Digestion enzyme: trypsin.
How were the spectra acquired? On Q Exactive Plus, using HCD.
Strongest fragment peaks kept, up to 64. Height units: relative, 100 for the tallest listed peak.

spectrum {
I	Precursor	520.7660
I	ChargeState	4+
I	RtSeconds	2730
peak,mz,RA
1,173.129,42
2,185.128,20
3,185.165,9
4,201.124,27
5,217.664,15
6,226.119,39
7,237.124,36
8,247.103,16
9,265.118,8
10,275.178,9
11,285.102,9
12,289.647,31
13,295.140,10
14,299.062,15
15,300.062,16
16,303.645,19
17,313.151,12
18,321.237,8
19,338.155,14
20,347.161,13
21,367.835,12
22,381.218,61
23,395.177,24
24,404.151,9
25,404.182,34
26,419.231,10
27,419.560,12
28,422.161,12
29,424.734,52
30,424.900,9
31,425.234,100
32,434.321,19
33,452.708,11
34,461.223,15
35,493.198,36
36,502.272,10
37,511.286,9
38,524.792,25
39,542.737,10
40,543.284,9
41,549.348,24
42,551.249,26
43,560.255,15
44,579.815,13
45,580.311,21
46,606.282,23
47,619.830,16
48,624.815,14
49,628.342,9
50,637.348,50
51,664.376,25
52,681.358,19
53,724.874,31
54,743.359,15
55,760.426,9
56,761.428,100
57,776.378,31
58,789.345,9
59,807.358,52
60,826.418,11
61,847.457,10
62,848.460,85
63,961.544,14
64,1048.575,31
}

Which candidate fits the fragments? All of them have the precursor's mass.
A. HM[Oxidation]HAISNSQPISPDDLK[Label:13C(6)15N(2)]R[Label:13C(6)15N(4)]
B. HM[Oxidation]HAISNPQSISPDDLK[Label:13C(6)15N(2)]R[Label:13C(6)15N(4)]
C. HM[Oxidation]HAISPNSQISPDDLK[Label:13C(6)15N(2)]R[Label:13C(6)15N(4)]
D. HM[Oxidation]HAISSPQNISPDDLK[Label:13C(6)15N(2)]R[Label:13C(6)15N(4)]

The peptide is HM[Oxidation]HAISNPQSISPDDLK[Label:13C(6)15N(2)]R[Label:13C(6)15N(4)] (B). How many b and y ions does each candidate match? 24 for A, 27 for B, 21 for C and 20 for D.

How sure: 98%
Fragment annotation: internal IS-CO (173.129), y1 (185.128), internal IS (201.124), y3²⁺ (217.664), internal PQ (226.119), b4²⁺ (247.103), y4²⁺ (275.178), b2 (285.102), internal PQS-H2O (295.140), b5²⁺ (303.645), internal PQS (313.151), y2 (321.237), b6-H2O²⁺ (338.155), b6²⁺ (347.161), y6²⁺ (381.218), b7-H2O²⁺ (395.177), b3-H2O (404.151), b7²⁺ (404.182), b3 (422.161), y7²⁺ (424.734), y11³⁺ (425.234), y3 (434.321), b8²⁺ (452.708), b4 (493.198), y9²⁺ (524.792), y4 (549.348), b10-H2O²⁺ (551.249), b10²⁺ (560.255), y10-H2O²⁺ (579.815), y10-NH3²⁺ (580.311), b5 (606.282), y11-H2O²⁺ (628.342), y11²⁺ (637.348), y5 (664.376), b7-CH4SO (743.359), y6 (761.428), b7-H2O (789.345), b7 (807.358), y7 (848.460), y8 (961.544), y9 (1048.575)